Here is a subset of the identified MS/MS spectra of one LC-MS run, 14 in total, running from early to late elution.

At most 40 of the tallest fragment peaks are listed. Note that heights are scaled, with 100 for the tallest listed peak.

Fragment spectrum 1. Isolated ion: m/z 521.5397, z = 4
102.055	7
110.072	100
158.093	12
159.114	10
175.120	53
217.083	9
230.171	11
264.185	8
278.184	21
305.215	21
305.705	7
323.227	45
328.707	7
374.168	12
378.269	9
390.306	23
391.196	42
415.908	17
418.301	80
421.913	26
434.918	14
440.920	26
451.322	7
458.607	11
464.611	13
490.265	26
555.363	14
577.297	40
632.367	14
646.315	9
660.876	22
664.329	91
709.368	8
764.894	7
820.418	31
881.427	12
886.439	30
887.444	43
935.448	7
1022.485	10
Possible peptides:
* (+304.21)-IHTGEK(+304.21)PYVC(+57.02)DR (confidence 0.90)
Explained intensity: 37%; Neutral mass: 2082.130 Da; Stretches of unproven order: G4-D11
Ions assigned: [(102.055, "imm. E"), (110.072, "imm. H"), (158.093, "y1-NH3"), (175.120, "y1"), (217.083, "y3-NH3^2"), (278.184, "b2^2"), (305.215, "tag ion"), (328.707, "b3^2"), (390.306, "a1"), (418.301, "b1"), (555.363, "b2"), (764.894, "y10^2")]

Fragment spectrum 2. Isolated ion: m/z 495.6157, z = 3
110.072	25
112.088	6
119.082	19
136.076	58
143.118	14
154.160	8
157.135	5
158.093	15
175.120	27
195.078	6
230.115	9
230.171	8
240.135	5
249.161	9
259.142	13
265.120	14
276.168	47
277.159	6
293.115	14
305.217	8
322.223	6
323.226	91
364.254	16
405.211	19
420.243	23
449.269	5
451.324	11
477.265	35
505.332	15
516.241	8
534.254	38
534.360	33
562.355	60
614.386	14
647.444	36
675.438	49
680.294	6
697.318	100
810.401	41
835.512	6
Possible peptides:
* (+304.21)-ISGLIYEETR (confidence 0.99)
Explained intensity: 65%; Neutral mass: 1483.825 Da; Stretches of unproven order: I1-S2
Ions assigned: [(112.088, "imm. R-NH3"), (136.076, "imm. Y"), (158.093, "y1-NH3"), (175.120, "y1"), (259.142, "y2-NH3"), (265.120, "int YE-CO"), (276.168, "y2"), (293.115, "int YE"), (305.217, "tag ion"), (405.211, "y3"), (505.332, "b2"), (516.241, "y4-H2O"), (534.254, "y4"), (534.360, "a3"), (562.355, "b3"), (647.444, "a4"), (675.438, "b4"), (680.294, "y5-NH3"), (697.318, "y5"), (810.401, "y6")]

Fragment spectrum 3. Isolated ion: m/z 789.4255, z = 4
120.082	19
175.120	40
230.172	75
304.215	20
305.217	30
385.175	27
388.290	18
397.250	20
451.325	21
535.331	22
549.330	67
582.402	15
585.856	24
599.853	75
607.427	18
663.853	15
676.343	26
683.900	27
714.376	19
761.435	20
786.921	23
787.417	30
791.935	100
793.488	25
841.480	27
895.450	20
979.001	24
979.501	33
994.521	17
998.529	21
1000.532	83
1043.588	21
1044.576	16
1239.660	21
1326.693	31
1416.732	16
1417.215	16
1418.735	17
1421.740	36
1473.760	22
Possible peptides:
* (+304.21)-K(+304.21)GSSETPATDVFSSTEEGEK(+304.21)R (confidence 0.99)
Explained intensity: 58%; Neutral mass: 3153.673 Da; Stretches of unproven order: K1-E5, P7-A8, T9-D10, S14-E17, G18-E19
Ions assigned: [(120.082, "imm. F"), (175.120, "y1"), (304.215, "y2^2"), (305.217, "tag ion"), (385.175, "int PATD"), (397.250, "y4^2"), (549.330, "b5^2"), (599.853, "b6^2"), (607.427, "y2"), (663.853, "y9^2"), (683.900, "b8^2"), (786.921, "y11^2"), (787.417, "y11^2+i"), (791.935, "b10^2"), (793.488, "y4"), (841.480, "b11^2"), (979.001, "y15^2"), (979.501, "y15^2+i"), (1239.660, "y8"), (1326.693, "y9"), (1473.760, "y10")]

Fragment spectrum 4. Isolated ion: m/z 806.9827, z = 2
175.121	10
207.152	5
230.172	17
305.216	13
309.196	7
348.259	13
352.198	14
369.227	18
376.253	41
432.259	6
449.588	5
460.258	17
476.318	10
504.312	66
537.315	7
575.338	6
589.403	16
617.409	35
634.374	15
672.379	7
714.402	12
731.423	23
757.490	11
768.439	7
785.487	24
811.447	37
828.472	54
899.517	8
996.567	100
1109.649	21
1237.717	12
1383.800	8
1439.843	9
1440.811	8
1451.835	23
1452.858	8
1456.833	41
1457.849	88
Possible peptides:
* (+304.21)-AQLPAPPPPAPPR (confidence 0.99)
Explained intensity: 66%; Neutral mass: 1611.951 Da; Stretches of unproven order: P9-A10
Ions assigned: [(175.121, "y1"), (305.216, "tag ion"), (348.259, "a1"), (352.198, "y3-NH3"), (369.227, "y3"), (376.253, "b1"), (460.258, "int PAPPP"), (476.318, "a2"), (504.312, "b2"), (537.315, "y5"), (589.403, "a3"), (634.374, "y6"), (714.402, "y7-NH3"), (731.423, "y7"), (757.490, "a5"), (785.487, "b5"), (811.447, "y8-NH3"), (828.472, "y8"), (899.517, "y9"), (996.567, "y10"), (1109.649, "y11"), (1237.717, "y12")]

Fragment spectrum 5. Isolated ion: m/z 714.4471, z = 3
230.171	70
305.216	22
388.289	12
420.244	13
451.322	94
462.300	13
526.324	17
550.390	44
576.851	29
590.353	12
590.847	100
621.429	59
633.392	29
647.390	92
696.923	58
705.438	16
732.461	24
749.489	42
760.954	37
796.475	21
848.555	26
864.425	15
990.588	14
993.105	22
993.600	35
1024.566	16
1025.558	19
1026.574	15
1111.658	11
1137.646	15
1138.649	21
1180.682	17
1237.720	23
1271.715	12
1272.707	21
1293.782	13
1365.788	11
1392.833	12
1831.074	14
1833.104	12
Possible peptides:
* (+304.21)-GK(+304.21)EQELVQAVK(+304.21) (confidence 0.99)
Explained intensity: 60%; Neutral mass: 2140.319 Da; Stretches of unproven order: G1-E3
Ions assigned: [(305.216, "tag ion"), (451.322, "y1"), (462.300, "b3^2"), (526.324, "b4^2"), (550.390, "y2"), (590.847, "b5^2"), (621.429, "y3"), (647.390, "b6^2"), (696.923, "b7^2"), (732.461, "y4-NH3"), (749.489, "y4"), (760.954, "b8^2"), (796.475, "b9^2"), (848.555, "y5"), (1180.682, "b5"), (1293.782, "b6"), (1392.833, "b7")]

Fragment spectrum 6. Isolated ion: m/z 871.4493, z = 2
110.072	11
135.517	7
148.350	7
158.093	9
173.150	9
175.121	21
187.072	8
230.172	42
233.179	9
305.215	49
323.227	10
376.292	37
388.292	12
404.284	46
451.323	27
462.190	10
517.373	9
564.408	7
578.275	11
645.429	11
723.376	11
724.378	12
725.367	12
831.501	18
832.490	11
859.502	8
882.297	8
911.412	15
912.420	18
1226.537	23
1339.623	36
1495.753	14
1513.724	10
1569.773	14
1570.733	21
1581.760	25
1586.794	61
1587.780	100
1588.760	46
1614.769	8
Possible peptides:
* (+304.21)-VIGAGEFGEVC(+57.02)SGR (confidence 0.90)
Explained intensity: 27%; Neutral mass: 1740.884 Da; Stretches of unproven order: G3-A4, G5-E6, F7-E9, V10-G13
Ions assigned: [(158.093, "y1-NH3"), (175.121, "y1"), (305.215, "tag ion"), (376.292, "a1"), (404.284, "b1"), (517.373, "b2"), (578.275, "y5"), (645.429, "b4"), (831.501, "b6"), (911.412, "y8")]

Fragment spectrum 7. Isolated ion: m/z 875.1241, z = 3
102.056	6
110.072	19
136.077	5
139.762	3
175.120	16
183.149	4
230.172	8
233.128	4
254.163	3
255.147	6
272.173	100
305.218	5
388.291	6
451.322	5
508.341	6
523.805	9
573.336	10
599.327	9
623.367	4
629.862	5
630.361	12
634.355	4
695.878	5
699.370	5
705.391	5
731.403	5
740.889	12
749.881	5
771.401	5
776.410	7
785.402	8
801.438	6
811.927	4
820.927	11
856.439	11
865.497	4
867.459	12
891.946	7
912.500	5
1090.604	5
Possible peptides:
* (+42.01)-MEPLHK(+304.21)DAETAAAAAAVAAADPR (confidence 0.90)
Explained intensity: 63%; Neutral mass: 2622.350 Da; Stretches of unproven order: M1-D7, A8-T10, V17-D21
Ions assigned: [(102.056, "imm. E"), (110.072, "imm. H"), (175.120, "y1"), (254.163, "y2-H2O"), (255.147, "y2-NH3"), (272.173, "y2"), (305.218, "tag ion"), (599.327, "b7^2"), (699.370, "y7"), (740.889, "b10-H2O^2"), (749.881, "b10^2"), (785.402, "b11^2"), (811.927, "b12-H2O^2"), (820.927, "b12^2"), (856.439, "b13^2"), (891.946, "b14^2"), (912.500, "y10")]

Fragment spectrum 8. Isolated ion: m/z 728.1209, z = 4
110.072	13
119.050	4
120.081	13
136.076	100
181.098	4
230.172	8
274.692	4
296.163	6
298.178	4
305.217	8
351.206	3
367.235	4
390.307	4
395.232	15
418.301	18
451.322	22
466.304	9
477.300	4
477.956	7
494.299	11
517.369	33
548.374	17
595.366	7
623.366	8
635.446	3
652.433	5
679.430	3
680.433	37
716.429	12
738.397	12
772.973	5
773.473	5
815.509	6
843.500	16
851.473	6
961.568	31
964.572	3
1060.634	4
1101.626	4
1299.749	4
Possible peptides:
* (+304.21)-IVYYYC(+57.02)DADGHFHLIDGDK(+304.21) (confidence 0.99)
Explained intensity: 61%; Neutral mass: 2908.454 Da; Stretches of unproven order: Y5-F12, G17-D18
Ions assigned: [(110.072, "imm. H"), (120.081, "imm. F"), (136.076, "imm. Y"), (305.217, "tag ion"), (390.307, "a1"), (418.301, "b1"), (451.322, "y1"), (517.369, "b2"), (623.366, "y3"), (652.433, "a3"), (680.433, "b3"), (738.397, "y4"), (843.500, "b4"), (964.572, "y6"), (1101.626, "y7")]

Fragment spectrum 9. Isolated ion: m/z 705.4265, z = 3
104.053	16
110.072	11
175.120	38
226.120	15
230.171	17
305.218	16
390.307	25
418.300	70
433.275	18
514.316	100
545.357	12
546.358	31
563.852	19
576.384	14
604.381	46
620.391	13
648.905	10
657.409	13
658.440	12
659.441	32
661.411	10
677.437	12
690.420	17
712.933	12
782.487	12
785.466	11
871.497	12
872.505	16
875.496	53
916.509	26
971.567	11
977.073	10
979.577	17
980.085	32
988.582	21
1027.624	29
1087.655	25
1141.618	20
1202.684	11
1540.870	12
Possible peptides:
* (+304.21)-RLPGAIDVIGQTITISR (confidence 0.99)
Explained intensity: 45%; Neutral mass: 2113.258 Da; Stretches of unproven order: R1-L2, P3-I6, T12-S16
Ions assigned: [(175.120, "y1"), (226.120, "int PGA"), (305.218, "tag ion"), (514.316, "b7^2"), (563.852, "b8^2"), (620.391, "b9^2"), (648.905, "b10^2"), (690.420, "y6"), (712.933, "b11^2"), (782.487, "b5-NH3"), (875.496, "y8"), (988.582, "y9"), (1027.624, "b7"), (1087.655, "y10"), (1202.684, "y11"), (1540.870, "y15")]
Further peaks fit a co-eluting peptide: (+304.21)-QLIMANPQMQQLIQR (3+), giving b2 546.358, y5 657.409, b3 659.441, y6 785.466, y7 916.509, y9 1141.618

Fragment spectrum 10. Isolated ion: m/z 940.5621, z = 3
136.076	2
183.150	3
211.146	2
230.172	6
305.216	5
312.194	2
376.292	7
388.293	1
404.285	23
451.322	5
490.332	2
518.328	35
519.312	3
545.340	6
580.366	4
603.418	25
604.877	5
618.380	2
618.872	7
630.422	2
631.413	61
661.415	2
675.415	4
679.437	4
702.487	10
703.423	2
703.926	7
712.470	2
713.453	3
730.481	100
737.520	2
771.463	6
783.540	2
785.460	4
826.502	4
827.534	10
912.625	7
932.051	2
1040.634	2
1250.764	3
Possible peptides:
* (+304.21)-K(+304.21)HSQFIGYPITLFVEK(+304.21) (confidence 0.90)
Explained intensity: 16%; Neutral mass: 2818.664 Da; Stretches of unproven order: H2-Q4, P9-I10, T11-L12
Ions assigned: [(136.076, "imm. Y"), (305.216, "tag ion"), (451.322, "y1"), (545.340, "b4^2"), (580.366, "y2"), (618.872, "b5^2"), (675.415, "b6^2"), (679.437, "y3"), (703.926, "b7^2"), (737.520, "b1"), (785.460, "b8^2"), (826.502, "y4"), (932.051, "b11-H2O^2"), (1040.634, "y6"), (1250.764, "y8")]

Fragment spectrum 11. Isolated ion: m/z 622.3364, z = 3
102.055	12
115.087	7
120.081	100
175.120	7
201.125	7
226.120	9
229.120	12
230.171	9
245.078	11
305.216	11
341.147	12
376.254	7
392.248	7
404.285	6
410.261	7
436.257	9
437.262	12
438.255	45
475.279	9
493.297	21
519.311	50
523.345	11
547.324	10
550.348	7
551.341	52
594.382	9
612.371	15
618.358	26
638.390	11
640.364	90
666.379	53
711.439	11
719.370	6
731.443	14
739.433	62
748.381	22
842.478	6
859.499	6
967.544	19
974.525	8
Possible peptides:
* (+304.21)-AEQDIATLEQSISR (confidence 0.90)
Explained intensity: 8%; Neutral mass: 1863.987 Da; Stretches of unproven order: E2-D4, I5-L8, E9-S13
Ions assigned: [(102.055, "imm. E"), (175.120, "y1"), (305.216, "tag ion"), (376.254, "b1"), (719.370, "y6"), (748.381, "b4")]

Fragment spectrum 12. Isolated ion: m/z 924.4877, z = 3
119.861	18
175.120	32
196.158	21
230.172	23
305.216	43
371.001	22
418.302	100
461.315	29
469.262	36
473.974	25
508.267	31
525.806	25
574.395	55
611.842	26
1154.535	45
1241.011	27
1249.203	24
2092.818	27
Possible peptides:
* (+304.21)-RQNAYIATQGPLPETFGDFWR (confidence 0.90)
Explained intensity: 44%; Neutral mass: 2770.441 Da; Stretches of unproven order: Q2-Y5, A7-T8, Q9-L12, P13-D18, F19-W20
Ions assigned: [(175.120, "y1"), (305.216, "tag ion"), (461.315, "b1"), (469.262, "b5^2"), (508.267, "y3"), (525.806, "b6^2"), (611.842, "b8^2"), (1154.535, "y9")]

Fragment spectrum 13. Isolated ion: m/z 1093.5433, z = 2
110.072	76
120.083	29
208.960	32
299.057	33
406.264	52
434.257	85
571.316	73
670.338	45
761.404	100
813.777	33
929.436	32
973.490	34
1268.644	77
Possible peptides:
* (+304.21)-EHPWEVMPDLYFYR (confidence 0.90)
Explained intensity: 64%; Neutral mass: 2185.072 Da; Stretches of unproven order: P3-M7, P8-D9, L10-R14
Ions assigned: [(110.072, "imm. H"), (120.083, "imm. F"), (406.264, "a1"), (434.257, "b1"), (571.316, "b2"), (761.404, "y5"), (973.490, "y7")]

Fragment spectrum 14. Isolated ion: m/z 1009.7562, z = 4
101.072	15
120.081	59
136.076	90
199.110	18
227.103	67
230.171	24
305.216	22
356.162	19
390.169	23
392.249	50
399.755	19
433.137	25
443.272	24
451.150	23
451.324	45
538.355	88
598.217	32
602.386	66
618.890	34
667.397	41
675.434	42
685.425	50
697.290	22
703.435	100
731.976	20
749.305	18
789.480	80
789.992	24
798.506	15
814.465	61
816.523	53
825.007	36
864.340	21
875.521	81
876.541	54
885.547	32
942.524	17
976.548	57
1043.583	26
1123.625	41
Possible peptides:
* (+304.21)-SPLTIC(+57.02)FPEYPGSNTYEDAAAYIQTQFESK(+304.21) (confidence 0.90)
Explained intensity: 63%; Neutral mass: 4034.996 Da; Stretches of unproven order: P2-L3, P8-Q24
Ions assigned: [(101.072, "imm. Q"), (120.081, "imm. F"), (136.076, "imm. Y"), (199.110, "int PE-CO"), (227.103, "int PE"), (305.216, "tag ion"), (356.162, "int PGSN"), (390.169, "int PEY"), (392.249, "b1"), (451.324, "y1"), (538.355, "y2"), (602.386, "b3"), (667.397, "y3"), (685.425, "b4-H2O"), (703.435, "b4"), (798.506, "b5-H2O"), (814.465, "y4"), (816.523, "b5"), (942.524, "y5"), (976.548, "b6"), (1043.583, "y6"), (1123.625, "b7")]

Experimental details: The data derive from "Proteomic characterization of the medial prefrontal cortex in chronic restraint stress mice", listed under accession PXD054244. This sample is of Mus musculus origin. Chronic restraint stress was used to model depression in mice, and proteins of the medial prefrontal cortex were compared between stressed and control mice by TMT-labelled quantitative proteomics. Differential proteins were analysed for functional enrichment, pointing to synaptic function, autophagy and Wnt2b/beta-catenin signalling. Sample conditions: material: medial prefrontal cortex. The protease used was trypsin. Data acquired on Orbitrap Fusion Lumos.